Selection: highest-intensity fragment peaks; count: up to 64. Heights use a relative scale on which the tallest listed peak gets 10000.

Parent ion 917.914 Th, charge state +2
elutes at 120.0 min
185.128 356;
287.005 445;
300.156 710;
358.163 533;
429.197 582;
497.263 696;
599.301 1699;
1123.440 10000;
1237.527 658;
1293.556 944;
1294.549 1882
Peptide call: IADELGLPC[Carbamidomethyl]DDEC[Carbamidomethyl]SLK - fairly confident
Elemental formula: C75H123N19O30S2 | Intensity explained: 80% | Bond coverage: 6 of 15 | Source protein: fructose-bisphosphate aldolase (ALDO2, B8BXS1) | Protein positions: 36-51 | Measured neutral mass: 1833.813 Da | Stretches of unproven order: I1-A2, P8-K16
Matched peaks: 185.128 b(2) | 300.156 b(3) | 358.163 int DEL | 429.197 b(4) | 599.301 b(6) | 1123.440 y(9) | 1293.556 y(11)

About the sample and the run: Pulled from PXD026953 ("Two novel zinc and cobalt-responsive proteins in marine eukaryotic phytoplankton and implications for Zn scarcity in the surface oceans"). Proteins were cut into peptides with trypsin. Instrument for these spectra: Q Exactive.